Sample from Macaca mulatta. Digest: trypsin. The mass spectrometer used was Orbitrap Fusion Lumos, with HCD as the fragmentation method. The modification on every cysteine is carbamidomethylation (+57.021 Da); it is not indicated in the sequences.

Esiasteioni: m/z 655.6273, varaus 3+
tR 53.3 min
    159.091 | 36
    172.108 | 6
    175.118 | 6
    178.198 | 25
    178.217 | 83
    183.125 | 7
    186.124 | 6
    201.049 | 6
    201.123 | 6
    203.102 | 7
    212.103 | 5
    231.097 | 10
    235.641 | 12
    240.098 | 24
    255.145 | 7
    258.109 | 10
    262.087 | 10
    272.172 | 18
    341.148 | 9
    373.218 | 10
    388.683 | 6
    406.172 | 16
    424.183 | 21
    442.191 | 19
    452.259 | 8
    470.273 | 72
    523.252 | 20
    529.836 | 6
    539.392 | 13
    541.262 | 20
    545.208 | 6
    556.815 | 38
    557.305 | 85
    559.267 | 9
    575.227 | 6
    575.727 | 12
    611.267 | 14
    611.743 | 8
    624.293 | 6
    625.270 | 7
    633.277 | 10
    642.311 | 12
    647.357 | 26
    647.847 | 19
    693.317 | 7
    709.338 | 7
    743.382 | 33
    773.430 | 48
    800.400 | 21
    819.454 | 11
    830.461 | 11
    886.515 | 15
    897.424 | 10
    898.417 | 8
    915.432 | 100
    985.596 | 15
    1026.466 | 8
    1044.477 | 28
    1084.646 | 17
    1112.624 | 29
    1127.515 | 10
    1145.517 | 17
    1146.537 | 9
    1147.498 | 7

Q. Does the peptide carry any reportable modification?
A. Yes, this peptide has deamidation on N10.

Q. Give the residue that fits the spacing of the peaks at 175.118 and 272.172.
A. The interval measures 97.054 and matches proline (P), residue mass 97.053.

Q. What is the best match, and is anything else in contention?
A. EQTTVTCTEN(deam)GWSPTPR
Conf.: 99%

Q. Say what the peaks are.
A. 915.432 is y8 | 557.305 is y5 | 470.273 is y4 | 159.091 is W immonium | 743.382 is y6 | 1044.477 is y9 | 240.098 is b2-H2O | 800.400 is y7 | 541.262 is b5-H2O | 442.191 is b4-H2O | 272.172 is y2 | 1145.517 is y10 | 235.641 is y4^2+ | 642.311 is b6-H2O | 231.097 is internal-TE | 373.218 is y3 | 1127.515 is y10-H2O | 897.424 is y8-H2O | 262.087 is internal-TC | 258.109 is b2 | 341.148 is b3-H2O | 559.267 is b5 | 1026.466 is y9-H2O | 452.259 is y4-H2O | 898.417 is y8-NH3 | 255.145 is y2-NH3 | 203.102 is internal-TT | 201.123 is internal-TV | 175.118 is y1

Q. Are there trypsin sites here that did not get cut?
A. Missed cleavages: none.

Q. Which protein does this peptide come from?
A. Complement factor H (CFH, H9H3P6), residues 425 to 441; the same sequence is also encoded elsewhere (other genes: 1).

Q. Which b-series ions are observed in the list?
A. b2 and b5.

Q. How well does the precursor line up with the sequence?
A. By calculation the m/z is 655.6267, which means an error of +1.0 ppm.